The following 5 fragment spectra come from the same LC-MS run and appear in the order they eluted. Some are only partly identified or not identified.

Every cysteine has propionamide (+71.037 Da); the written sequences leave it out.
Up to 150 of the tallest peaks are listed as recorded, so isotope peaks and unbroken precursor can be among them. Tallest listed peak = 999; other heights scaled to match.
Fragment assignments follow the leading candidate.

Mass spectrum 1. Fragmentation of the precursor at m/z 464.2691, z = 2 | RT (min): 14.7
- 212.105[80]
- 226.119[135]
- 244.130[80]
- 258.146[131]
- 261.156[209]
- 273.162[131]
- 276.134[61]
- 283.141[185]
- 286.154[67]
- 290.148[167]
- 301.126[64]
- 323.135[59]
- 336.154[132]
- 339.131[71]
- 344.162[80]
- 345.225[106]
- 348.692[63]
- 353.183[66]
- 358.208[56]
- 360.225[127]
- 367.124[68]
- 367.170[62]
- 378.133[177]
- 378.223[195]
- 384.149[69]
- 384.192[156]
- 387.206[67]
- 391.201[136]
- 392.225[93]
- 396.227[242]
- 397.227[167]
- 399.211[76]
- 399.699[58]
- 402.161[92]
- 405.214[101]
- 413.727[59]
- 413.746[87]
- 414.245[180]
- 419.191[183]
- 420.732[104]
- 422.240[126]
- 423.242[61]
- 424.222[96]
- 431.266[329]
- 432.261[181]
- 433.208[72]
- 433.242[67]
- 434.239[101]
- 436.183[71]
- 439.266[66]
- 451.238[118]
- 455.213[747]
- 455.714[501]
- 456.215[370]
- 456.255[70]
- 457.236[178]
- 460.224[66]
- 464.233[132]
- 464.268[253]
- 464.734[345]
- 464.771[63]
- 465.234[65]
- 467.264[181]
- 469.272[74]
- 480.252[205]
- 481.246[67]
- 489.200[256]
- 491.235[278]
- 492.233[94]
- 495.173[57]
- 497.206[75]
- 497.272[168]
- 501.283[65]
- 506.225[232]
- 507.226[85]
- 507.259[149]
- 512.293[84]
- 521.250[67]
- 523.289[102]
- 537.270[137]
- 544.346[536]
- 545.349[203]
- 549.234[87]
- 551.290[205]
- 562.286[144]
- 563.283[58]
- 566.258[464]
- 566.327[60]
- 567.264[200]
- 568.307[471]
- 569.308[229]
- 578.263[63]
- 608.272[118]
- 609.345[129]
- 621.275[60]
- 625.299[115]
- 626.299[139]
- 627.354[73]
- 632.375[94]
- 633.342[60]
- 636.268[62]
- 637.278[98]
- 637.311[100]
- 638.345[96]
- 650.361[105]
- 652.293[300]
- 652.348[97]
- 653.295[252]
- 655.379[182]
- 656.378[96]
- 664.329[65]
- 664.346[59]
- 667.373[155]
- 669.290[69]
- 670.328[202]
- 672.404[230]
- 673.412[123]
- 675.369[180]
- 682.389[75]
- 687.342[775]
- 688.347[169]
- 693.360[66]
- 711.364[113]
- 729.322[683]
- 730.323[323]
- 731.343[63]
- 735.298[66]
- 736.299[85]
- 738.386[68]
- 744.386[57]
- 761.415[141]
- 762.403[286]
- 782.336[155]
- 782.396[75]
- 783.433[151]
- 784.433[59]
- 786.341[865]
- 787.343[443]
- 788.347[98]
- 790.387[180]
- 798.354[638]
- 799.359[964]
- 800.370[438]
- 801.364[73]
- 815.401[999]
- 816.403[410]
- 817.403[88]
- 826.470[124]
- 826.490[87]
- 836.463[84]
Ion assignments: 261.156 y(2) | 360.225 y(3) | 431.266 y(4) | 544.346 y(5) | 672.404 y(6) | 378.223 y(7) 2+ | 826.470 y(8) | 413.746 y(8) 2+ | 384.192 b(4) | 497.272 b(5) | 568.307 b(6) | 667.373 b(7) | 244.130 y(2)-NH3 | 655.379 y(6)-NH3 | 480.252 b(5)-NH3 | 551.290 b(6)-NH3 | 650.361 b(7)-NH3 | 464.268 parent 2+ | 464.771 parent 2+ M+1 | 545.349 y(5) M+1 | 569.308 b(6) M+1 | 656.378 y(6)-NH3 M+1 | 673.412 y(6) M+1
Best match: TAT(-18.01)QLAVNK
Posterior probability: 80%
Other possibilities: T(-18.01)ATQLAVNK (confidence 10%)
The doubt is over which residue is modified.

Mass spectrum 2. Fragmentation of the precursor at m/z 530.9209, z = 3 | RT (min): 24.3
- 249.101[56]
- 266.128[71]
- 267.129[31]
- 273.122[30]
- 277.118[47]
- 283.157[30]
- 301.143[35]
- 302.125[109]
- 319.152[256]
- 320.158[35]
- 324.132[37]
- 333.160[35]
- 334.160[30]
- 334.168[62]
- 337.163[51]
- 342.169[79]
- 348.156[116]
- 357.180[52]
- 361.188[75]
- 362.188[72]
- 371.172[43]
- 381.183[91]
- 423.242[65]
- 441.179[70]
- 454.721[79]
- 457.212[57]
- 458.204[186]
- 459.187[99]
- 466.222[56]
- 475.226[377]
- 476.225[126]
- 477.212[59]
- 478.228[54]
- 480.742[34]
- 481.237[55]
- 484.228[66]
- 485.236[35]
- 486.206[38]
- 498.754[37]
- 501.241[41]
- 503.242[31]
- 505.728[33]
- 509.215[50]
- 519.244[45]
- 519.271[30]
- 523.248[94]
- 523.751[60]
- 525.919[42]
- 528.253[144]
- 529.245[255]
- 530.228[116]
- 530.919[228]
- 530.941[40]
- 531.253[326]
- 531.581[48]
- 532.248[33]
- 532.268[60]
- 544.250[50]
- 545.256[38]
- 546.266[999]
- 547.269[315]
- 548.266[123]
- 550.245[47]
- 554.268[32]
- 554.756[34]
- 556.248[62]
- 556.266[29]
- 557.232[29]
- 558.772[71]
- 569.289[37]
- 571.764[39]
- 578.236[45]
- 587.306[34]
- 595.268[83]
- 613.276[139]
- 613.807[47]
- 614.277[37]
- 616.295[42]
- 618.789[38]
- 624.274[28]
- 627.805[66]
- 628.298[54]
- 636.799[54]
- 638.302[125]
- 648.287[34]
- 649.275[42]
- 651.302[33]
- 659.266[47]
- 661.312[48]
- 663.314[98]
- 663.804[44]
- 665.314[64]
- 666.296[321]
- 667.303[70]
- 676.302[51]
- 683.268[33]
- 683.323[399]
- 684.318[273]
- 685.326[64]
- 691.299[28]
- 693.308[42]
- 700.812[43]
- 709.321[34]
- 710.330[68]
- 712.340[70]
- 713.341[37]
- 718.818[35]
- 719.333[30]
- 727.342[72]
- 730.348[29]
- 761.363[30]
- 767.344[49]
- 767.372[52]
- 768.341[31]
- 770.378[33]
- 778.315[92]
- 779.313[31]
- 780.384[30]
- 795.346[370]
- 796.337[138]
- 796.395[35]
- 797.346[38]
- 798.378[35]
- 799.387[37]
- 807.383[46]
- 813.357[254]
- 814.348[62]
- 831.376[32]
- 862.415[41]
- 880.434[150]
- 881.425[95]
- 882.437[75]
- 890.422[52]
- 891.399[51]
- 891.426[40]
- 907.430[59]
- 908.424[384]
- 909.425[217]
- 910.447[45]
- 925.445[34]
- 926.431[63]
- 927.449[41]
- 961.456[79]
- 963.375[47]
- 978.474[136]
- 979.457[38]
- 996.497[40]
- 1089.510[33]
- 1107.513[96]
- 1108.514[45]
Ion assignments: 361.188 y(3) | 475.226 y(4) | 546.266 y(5) | 683.323 y(6) | 342.169 y(6) 2+ | 796.395 y(7) | 907.430 y(8) | 978.474 y(9) | 1107.513 y(10) | 554.268 y(10) 2+ | 627.805 y(11) 2+ | 663.314 y(12) 2+ | 727.342 y(13) 2+ | 485.236 y(13) 3+ | 266.128 b(2) | 337.163 b(3) | 484.228 b(4) | 613.276 b(5) | 684.318 b(6) | 795.346 b(7) | 908.424 b(8) | 454.721 b(8) 2+ | 523.248 b(9) 2+ | 558.772 b(10) 2+ | 651.302 b(12) 2+ | 273.122 y(2)-NH3 | 457.212 y(4)-H2O | 458.204 y(4)-NH3 | 528.253 y(5)-H2O | 529.245 y(5)-NH3 | 665.314 y(6)-H2O | 333.160 y(6)-H2O 2+ | 961.456 y(9)-NH3 | 480.742 y(9)-H2O 2+ | 481.237 y(9)-NH3 2+ | 1089.510 y(10)-H2O | 618.789 y(11)-H2O 2+ | 718.818 y(13)-NH3 2+ | 249.101 b(2)-NH3 | 319.152 b(3)-H2O | 466.222 b(4)-H2O | 595.268 b(5)-H2O | 666.296 b(6)-H2O | 778.315 b(7)-NH3 | 890.422 b(8)-H2O | 891.399 b(8)-NH3 | 550.245 b(10)-NH3 2+ | 767.344 a(7) | 880.434 a(8) | 530.919 parent 3+ | 277.118 int. FE | 348.156 int. AFE | 459.187 int. FEAE(-18.01) | 267.129 b(2) M+1 | 320.158 b(3)-H2O M+1 | 476.225 y(4) M+1 | 523.751 b(9) 2+ M+1 | 531.253 parent 3+ M+1 | 547.269 y(5) M+1 | 614.277 b(5) M+1 | 667.303 b(6)-H2O M+1 | 685.326 b(6) M+1 | 768.341 a(7) M+1 | 779.313 b(7)-NH3 M+1 | 891.426 b(8)-H2O M+1 | 909.425 b(8) M+1 | 1108.514 y(10) M+1
Best match: HQAFEAE(-18.01)LHANADR
Posterior probability: 80%
Other possibilities: HQAFE(-18.01)AELHANADR (confidence 5%)
The doubt is over which residue is modified.

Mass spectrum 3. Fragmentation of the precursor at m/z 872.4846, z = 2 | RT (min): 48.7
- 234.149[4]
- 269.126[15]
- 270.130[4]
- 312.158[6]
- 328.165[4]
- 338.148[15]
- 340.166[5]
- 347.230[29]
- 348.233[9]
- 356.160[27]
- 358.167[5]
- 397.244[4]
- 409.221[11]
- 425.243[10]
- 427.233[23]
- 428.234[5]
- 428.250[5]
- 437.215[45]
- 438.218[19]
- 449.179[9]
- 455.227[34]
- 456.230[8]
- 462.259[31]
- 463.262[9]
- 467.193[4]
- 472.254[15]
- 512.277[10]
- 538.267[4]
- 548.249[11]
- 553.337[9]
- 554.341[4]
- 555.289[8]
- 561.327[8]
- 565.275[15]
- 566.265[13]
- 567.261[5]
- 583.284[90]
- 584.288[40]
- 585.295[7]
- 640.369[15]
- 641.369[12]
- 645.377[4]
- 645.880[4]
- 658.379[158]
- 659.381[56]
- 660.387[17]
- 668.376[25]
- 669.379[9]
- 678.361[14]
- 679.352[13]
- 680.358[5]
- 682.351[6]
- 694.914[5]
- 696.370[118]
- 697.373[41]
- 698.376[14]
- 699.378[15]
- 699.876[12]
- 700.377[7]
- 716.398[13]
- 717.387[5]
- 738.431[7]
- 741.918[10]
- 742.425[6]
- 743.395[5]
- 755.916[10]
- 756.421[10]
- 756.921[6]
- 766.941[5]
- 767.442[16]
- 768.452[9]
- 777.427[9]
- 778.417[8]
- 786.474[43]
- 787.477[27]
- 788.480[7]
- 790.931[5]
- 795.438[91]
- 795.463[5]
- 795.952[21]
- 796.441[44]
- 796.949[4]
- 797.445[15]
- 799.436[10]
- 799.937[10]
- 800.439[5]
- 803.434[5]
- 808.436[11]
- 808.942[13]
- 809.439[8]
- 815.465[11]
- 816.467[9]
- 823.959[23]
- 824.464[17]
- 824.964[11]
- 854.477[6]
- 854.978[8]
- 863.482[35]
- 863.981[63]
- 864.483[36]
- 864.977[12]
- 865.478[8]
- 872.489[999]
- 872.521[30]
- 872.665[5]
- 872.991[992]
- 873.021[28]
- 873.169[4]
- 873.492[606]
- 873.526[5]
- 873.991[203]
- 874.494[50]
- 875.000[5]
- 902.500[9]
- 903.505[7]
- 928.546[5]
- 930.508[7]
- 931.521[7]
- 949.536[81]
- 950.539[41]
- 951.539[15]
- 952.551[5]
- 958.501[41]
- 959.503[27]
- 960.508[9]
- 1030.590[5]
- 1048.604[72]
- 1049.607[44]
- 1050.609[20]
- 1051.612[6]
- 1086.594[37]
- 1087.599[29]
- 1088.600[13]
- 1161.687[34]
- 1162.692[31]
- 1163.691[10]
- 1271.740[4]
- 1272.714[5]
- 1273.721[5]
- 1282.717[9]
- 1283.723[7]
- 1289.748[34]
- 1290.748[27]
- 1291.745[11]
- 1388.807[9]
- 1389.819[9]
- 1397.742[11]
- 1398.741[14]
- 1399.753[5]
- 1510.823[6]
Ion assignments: 234.149 y(2) | 347.230 y(3) | 462.259 y(4) | 561.327 y(5) | 658.379 y(6) | 786.474 y(7) | 949.536 y(8) | 1048.604 y(9) | 1161.687 y(10) | 1289.748 y(11) | 645.377 y(11) 2+ | 1388.807 y(12) | 694.914 y(12) 2+ | 738.431 y(13) 2+ | 766.941 y(14) 2+ | 823.959 y(16) 2+ | 269.126 b(4) | 356.160 b(5) | 455.227 b(6) | 583.284 b(7) | 696.370 b(8) | 795.438 b(9) | 958.501 b(10) | 1086.594 b(11) | 1282.717 b(13) | 1397.742 b(14) | 699.378 b(14) 2+ | 1510.823 b(15) | 755.916 b(15) 2+ | 799.436 b(16) 2+ | 640.369 y(6)-H2O | 931.521 y(8)-H2O | 1030.590 y(9)-H2O | 1271.740 y(11)-H2O | 1272.714 y(11)-NH3 | 338.148 b(5)-H2O | 437.215 b(6)-H2O | 565.275 b(7)-H2O | 566.265 b(7)-NH3 | 678.361 b(8)-H2O | 679.352 b(8)-NH3 | 777.427 b(9)-H2O | 778.417 b(9)-NH3 | 790.931 b(16)-NH3 2+ | 328.165 a(5) | 427.233 a(6) | 555.289 a(7) | 668.376 a(8) | 767.442 a(9) | 930.508 a(10) | 863.482 parent-H2O 2+ | 863.981 parent-NH3 2+ | 872.489 parent 2+ | 312.158 int. PVD | 425.243 int. PVDL | 428.250 int. SVQI | 270.130 b(4) M+1 | 348.233 y(3) M+1 | 428.234 a(6) M+1 | 438.218 b(6)-H2O M+1 | 456.230 b(6) M+1 | 463.262 y(4) M+1 | 584.288 b(7) M+1 | 585.295 b(7) M+2 | 641.369 y(6)-H2O M+1 | 645.880 y(11) 2+ M+1 | 659.381 y(6) M+1 | 660.387 y(6) M+2 | 669.379 a(8) M+1 | 680.358 b(8)-NH3 M+1 | 697.373 b(8) M+1 | 698.376 b(8) M+2 | 699.876 b(14) 2+ M+1 | 700.377 b(14) 2+ M+2 | 756.421 b(15) 2+ M+1 | 756.921 b(15) 2+ M+2 | 768.452 a(9) M+1 | 787.477 y(7) M+1 | 788.480 y(7) M+2 | 796.441 b(9) M+1 | 797.445 b(9) M+2 | 799.937 b(16) 2+ M+1 | 800.439 b(16) 2+ M+2 | 824.464 y(16) 2+ M+1 | 824.964 y(16) 2+ M+2 | 864.483 parent-NH3 2+ M+1 | 864.977 parent-NH3 2+ M+2 | 865.478 parent-NH3 2+ M+3 | 872.991 parent 2+ M+1 | 873.492 parent 2+ M+2 | 873.991 parent 2+ M+3 | 950.539 y(8) M+1 | 951.539 y(8) M+2 | 959.503 b(10) M+1 | 960.508 b(10) M+2 | 1049.607 y(9) M+1 | 1050.609 y(9) M+2 | 1051.612 y(9) M+3 | 1087.599 b(11) M+1 | 1088.600 b(11) M+2 | 1162.692 y(10) M+1 | 1163.691 y(10) M+2 | 1273.721 y(11)-NH3 M+1 | 1283.723 b(13) M+1 | 1290.748 y(11) M+1 | 1291.745 y(11) M+2 | 1389.819 y(12) M+1 | 1398.741 b(14) M+1 | 1399.753 b(14) M+2
Best match: PGGGSVQIVYKPVDLSK
Posterior probability: 99%
Bond coverage: 15 of 16
Order not shown by the fragments: none

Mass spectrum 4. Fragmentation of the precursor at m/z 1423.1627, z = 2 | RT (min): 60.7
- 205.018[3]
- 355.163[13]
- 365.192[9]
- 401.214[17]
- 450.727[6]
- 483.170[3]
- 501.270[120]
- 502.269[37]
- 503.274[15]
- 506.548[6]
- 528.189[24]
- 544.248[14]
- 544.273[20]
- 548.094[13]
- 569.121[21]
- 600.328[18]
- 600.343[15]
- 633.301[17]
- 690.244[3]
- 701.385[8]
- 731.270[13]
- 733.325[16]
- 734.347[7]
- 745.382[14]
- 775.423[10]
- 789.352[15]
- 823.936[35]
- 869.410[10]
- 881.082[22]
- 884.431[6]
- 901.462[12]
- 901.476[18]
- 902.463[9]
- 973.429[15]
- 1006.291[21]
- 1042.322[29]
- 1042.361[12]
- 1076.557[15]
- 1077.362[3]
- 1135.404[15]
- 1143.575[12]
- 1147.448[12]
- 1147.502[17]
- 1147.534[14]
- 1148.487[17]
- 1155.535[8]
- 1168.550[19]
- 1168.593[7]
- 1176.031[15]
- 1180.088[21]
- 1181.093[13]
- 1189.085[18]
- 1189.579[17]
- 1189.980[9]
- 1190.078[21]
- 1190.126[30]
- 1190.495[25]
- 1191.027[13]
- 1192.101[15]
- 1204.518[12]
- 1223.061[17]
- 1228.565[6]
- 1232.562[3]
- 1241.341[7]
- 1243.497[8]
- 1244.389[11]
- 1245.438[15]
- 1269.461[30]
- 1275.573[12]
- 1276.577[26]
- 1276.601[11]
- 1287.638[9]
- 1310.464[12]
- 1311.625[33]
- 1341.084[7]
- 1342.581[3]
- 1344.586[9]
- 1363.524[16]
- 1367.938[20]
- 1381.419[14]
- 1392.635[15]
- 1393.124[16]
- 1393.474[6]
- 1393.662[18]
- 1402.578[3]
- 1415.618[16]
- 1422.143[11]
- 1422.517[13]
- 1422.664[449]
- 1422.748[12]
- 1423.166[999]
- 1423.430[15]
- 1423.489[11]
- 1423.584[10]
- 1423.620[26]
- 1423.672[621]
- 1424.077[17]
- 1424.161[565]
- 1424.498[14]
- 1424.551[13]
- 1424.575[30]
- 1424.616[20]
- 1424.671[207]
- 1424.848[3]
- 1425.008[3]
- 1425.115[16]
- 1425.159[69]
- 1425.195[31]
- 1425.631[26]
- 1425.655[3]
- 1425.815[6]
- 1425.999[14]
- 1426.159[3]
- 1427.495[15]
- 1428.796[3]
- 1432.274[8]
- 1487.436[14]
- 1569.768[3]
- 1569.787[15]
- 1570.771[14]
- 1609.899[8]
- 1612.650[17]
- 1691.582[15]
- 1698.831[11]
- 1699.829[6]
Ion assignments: 501.270 y(4) | 600.328 y(5) | 701.385 y(6) | 901.462 y(8) | 1143.575 y(10) | 1569.768 y(14) | 789.352 b(8) | 1147.502 b(12) | 1275.573 b(13) | 884.431 y(8)-NH3 | 1422.664 parent 2+ | 502.269 y(4) M+1 | 503.274 y(4) M+2 | 902.463 y(8) M+1 | 1276.577 b(13) M+1 | 1423.166 parent 2+ M+1 | 1570.771 y(14) M+1
Best match: IGTETTEGAESAQPEAEELEATVPQEK at M+1
Posterior probability: 40%
Other possibilities: IGTETTEGAESAQ(+0.98)PEAEELEATVPQEK (confidence 10%)
The 1 Da shift has two readings: isotope or deamidation.

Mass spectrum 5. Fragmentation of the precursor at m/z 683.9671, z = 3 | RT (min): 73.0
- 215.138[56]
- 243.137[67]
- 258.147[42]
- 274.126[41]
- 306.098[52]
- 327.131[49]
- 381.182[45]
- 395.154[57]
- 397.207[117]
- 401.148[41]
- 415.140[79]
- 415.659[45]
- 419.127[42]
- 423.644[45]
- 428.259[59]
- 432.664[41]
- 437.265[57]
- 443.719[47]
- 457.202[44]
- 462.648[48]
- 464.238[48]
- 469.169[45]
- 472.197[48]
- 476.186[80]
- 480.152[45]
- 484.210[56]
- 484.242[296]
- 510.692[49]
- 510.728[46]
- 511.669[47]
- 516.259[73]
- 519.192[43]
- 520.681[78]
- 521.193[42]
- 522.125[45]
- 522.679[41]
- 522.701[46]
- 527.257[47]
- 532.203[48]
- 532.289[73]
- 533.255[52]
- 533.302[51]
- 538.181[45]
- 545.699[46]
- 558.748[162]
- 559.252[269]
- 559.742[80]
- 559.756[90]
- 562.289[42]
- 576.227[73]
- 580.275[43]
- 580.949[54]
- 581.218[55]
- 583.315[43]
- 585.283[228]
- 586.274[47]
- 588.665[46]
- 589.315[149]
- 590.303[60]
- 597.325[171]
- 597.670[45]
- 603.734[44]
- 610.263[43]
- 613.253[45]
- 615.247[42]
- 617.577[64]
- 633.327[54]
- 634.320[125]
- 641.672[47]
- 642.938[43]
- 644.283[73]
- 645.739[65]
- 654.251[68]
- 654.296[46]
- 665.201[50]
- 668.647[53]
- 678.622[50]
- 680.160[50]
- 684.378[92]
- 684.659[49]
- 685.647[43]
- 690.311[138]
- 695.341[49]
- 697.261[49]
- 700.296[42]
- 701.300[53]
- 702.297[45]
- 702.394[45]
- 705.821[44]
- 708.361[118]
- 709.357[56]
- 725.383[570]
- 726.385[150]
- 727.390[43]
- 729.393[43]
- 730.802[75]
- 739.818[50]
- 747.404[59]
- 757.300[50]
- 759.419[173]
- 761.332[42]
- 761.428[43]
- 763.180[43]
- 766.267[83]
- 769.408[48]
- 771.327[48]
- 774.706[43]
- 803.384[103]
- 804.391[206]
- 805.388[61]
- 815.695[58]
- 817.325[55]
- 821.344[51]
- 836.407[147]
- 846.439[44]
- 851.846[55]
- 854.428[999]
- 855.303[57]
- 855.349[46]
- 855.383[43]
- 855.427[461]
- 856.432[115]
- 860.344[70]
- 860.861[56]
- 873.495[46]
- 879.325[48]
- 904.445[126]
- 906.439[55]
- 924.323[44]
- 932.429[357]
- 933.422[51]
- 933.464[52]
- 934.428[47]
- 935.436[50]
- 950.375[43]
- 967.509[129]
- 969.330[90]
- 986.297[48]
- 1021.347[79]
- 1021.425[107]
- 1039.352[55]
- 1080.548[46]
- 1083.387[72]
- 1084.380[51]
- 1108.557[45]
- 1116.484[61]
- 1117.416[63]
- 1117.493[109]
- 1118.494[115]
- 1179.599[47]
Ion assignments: 397.207 y(3) | 484.242 y(4) | 597.325 y(5) | 725.383 y(6) | 854.428 y(7) | 967.509 y(8) | 243.137 b(2) | 855.303 b(7) | 969.330 b(8) | 1083.387 b(9) | 708.361 y(6)-NH3 | 836.407 y(7)-H2O | 215.138 a(2) | 457.202 int. IDNN | 726.385 y(6) M+1 | 727.390 y(6) M+2
Best match: ELTTEIDNNIEQISSYK plus an iron(III) ion in place of three protons (+52.911 Da), site not determined
Posterior probability: 90%

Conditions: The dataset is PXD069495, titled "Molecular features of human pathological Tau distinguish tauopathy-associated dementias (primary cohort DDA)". The biological source of the sample is Homo sapiens. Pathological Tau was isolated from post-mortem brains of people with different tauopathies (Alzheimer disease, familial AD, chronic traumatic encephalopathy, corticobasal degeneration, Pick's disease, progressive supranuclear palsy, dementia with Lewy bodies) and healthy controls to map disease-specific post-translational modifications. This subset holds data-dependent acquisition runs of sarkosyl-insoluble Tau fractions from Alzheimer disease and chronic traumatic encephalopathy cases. Experimental condition: material: cerebral cortex; clinical group: chronic traumatic encephalopathy; extract: sarkosyl-insoluble fraction. Cleavage enzyme: trypsin. MS/MS acquired on timsTOF Pro.